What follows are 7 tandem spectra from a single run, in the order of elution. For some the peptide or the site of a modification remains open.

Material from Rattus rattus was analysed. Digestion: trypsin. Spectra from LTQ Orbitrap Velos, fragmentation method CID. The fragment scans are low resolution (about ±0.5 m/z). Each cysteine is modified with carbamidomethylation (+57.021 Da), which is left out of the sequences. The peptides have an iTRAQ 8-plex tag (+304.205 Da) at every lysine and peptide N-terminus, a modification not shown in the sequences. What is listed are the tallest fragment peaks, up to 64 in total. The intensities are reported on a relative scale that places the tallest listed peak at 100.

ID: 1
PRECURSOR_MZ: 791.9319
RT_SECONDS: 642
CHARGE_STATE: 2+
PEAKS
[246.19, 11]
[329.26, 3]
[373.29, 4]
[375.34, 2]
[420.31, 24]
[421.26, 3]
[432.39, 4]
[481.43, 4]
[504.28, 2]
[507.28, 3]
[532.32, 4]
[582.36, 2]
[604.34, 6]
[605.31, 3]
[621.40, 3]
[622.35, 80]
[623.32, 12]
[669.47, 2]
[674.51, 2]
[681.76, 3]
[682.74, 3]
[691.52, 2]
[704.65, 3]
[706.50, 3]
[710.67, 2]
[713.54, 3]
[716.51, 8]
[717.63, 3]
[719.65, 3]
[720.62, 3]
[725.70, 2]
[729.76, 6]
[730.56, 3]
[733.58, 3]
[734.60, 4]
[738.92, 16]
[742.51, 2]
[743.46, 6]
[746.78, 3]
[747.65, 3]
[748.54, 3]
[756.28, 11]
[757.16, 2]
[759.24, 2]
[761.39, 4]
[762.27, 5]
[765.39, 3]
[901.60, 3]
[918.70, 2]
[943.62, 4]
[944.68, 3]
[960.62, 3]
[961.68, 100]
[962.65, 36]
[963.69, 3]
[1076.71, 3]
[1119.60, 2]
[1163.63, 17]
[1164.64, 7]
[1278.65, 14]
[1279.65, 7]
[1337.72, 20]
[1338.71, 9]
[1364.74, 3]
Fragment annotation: 246.19: y2 +AR; 961.68: y6; 481.43: y6++; 1076.71: y7 +D; 1163.63: y8 +S; 582.36: y8++; 420.31: b1 +D; 507.28: b2 +S; 622.35: b3 +D; 1337.72: b7; 943.62: y6-H2O; 604.34: b3-H2O; 421.26: b1 13C; 623.32: b3 13C; 962.65: y6 13C; 1164.64: y8 13C; 1338.71: b7 13C
Best candidate: DSDPAKDAR
Certainty: probable
Alternative assignments: none in contention

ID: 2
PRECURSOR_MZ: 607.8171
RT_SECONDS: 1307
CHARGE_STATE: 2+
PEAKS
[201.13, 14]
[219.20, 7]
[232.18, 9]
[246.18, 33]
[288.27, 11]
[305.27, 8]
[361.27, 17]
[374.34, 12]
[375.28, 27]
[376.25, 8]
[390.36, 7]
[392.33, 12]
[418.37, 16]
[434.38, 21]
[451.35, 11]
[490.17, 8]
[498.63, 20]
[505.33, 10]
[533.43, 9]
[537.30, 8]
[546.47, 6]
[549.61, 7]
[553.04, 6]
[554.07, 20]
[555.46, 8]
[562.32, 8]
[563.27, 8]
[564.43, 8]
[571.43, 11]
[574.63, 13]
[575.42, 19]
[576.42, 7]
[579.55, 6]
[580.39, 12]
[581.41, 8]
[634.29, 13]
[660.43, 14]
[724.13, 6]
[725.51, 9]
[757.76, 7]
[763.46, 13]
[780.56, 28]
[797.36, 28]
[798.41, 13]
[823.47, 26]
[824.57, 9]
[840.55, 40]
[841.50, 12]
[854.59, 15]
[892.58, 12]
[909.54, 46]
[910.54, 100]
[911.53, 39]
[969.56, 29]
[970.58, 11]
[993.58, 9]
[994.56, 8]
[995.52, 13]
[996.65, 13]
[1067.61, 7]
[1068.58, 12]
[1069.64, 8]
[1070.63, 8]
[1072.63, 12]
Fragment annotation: 246.18: y2 +AR; 375.28: y3 +E; 490.17: y4 +D; 660.43: y6 +GI; 823.47: y7 +Y; 392.33: b1 +S; 555.46: b2 +Y; 725.51: b4 +GI; 840.55: b5 +D; 969.56: b6 +E; 537.30: b2-H2O; 376.25: y3 13C; 824.57: y7 13C; 841.50: b5 13C; 970.58: b6 13C
Best candidate: SYGIDEAR
Certainty: likely
Alternative assignments: none in contention

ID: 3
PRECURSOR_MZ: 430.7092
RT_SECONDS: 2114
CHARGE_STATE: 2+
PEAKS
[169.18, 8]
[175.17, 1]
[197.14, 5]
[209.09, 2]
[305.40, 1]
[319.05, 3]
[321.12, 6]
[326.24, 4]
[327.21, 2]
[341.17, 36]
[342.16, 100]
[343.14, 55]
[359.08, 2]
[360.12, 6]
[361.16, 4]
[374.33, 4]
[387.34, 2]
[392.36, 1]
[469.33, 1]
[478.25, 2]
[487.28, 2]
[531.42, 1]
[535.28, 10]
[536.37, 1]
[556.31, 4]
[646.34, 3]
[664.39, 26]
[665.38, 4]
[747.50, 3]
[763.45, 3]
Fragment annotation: -
Best candidate: unassigned

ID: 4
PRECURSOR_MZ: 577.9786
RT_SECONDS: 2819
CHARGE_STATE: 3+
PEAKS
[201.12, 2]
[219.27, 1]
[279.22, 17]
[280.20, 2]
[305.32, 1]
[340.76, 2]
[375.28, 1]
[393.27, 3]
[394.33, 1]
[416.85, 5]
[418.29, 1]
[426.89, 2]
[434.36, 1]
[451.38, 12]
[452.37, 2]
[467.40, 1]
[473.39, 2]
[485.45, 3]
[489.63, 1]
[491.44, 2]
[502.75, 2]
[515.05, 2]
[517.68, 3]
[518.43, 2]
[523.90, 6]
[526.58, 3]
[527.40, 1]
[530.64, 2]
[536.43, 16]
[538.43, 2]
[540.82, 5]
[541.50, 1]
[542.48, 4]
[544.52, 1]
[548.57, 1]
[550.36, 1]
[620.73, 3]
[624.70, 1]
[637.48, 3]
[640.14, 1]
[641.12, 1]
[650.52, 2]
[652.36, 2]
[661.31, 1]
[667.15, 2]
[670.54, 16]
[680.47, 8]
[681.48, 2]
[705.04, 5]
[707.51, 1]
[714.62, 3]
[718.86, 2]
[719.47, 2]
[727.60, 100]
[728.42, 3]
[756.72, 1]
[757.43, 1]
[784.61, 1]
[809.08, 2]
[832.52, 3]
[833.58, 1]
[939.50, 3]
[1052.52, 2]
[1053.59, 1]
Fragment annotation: -
Best candidate: no peptide assigned

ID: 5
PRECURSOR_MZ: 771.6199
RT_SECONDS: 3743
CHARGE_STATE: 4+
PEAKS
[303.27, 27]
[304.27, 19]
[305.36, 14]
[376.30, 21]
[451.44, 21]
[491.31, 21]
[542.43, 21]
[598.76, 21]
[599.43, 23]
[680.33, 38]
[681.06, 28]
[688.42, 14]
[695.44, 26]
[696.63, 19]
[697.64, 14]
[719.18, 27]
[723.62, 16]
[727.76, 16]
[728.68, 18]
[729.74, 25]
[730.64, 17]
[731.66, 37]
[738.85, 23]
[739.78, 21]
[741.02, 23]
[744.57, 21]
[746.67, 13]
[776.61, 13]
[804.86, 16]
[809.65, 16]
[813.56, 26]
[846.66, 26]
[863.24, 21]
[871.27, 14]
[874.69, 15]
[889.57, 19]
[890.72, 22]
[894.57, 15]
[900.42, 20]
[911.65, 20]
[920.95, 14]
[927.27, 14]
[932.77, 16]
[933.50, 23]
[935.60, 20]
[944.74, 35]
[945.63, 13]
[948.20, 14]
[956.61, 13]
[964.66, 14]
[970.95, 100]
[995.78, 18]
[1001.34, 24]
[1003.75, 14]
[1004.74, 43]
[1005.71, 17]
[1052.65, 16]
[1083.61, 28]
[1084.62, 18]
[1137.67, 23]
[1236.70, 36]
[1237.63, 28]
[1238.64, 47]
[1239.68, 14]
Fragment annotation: -
Best candidate: none found

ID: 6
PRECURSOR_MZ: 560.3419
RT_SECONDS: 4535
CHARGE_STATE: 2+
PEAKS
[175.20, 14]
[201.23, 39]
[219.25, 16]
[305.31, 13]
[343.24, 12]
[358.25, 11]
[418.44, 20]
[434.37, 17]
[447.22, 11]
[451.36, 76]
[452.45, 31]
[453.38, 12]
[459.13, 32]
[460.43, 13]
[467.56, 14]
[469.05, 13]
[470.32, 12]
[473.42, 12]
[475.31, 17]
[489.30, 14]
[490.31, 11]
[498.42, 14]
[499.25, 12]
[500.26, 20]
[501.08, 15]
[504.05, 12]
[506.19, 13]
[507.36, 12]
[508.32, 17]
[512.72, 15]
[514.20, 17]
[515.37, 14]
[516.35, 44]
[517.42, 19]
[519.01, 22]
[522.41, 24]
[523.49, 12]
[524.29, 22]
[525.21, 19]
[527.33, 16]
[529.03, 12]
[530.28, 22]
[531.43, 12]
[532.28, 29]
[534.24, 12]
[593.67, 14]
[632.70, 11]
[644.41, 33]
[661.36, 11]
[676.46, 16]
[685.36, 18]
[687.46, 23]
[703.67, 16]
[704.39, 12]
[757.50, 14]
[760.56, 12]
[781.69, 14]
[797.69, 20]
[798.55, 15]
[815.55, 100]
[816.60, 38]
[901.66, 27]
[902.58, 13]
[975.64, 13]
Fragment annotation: -
Best candidate: no reliable match

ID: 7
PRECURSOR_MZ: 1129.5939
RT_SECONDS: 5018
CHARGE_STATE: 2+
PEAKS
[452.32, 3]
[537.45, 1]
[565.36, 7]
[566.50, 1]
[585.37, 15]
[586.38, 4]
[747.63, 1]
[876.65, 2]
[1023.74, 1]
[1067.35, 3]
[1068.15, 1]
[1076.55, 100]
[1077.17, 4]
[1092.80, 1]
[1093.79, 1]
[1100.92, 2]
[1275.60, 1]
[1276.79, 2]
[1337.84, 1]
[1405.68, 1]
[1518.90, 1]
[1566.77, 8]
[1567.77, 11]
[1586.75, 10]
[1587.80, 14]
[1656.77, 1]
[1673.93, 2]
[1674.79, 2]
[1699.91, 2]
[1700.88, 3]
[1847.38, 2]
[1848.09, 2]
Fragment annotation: -
Best candidate: unidentified